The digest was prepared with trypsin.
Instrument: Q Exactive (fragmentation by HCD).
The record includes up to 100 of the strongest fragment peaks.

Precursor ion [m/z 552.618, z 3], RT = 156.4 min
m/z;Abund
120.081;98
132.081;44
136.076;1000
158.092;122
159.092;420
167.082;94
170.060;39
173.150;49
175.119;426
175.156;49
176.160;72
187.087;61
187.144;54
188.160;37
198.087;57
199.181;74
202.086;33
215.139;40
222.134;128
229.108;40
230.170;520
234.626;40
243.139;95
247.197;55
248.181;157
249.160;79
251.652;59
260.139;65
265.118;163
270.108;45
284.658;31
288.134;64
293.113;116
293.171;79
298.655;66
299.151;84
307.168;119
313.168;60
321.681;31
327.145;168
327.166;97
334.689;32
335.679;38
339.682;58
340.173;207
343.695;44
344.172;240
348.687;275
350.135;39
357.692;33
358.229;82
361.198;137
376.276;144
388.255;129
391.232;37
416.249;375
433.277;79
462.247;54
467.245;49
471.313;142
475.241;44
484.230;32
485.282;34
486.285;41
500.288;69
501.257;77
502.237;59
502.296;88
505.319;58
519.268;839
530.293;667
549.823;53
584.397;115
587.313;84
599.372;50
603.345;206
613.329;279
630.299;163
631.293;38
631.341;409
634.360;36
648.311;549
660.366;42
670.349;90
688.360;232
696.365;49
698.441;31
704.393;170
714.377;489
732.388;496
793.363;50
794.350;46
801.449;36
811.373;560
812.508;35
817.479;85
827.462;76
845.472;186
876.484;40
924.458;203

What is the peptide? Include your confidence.
(+229.16)-WNTTLYEGTWR
Certainty: 99%

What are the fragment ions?
* 136.076 = Imm-Y
* 158.092 = y(1)-NH3
* 159.092 = Imm-W
* 175.119 = y(1)
* 187.144 = internal TL-CO
* 215.139 = internal TL
* 230.170 = tag ion
* 260.139 = y(4)++
* 265.118 = internal YE-CO
* 288.134 = internal TW
* 293.113 = internal YE
* 344.172 = y(2)-NH3
* 350.135 = internal YEG
* 361.198 = y(2)
* 388.255 = a(1)
* 416.249 = b(1)
* 462.247 = y(3)
* 501.257 = y(4)-H2O
* 502.237 = y(4)-NH3
* 502.296 = a(2)
* 519.268 = y(4)
* 530.293 = b(2)
* 603.345 = a(3)
* 613.329 = b(3)-H2O
* 630.299 = y(5)-H2O
* 631.341 = b(3)
* 648.311 = y(5)
* 704.393 = a(4)
* 714.377 = b(4)-H2O
* 732.388 = b(4)
* 793.363 = y(6)-H2O
* 794.350 = y(6)-NH3
* 811.373 = y(6)
* 817.479 = a(5)
* 827.462 = b(5)-H2O
* 845.472 = b(5)
* 924.458 = y(7)

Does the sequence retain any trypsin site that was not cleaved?
None were missed.

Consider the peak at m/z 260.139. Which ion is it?
m/z 260.139 is labelled y(4)++, which refers to the last 4 residues (GTWR), charge 2+.

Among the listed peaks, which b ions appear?
b1, b2, b3, b4 and b5.

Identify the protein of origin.
Calpain-1 catalytic subunit (CAPN1, P07384), residues 366 to 376.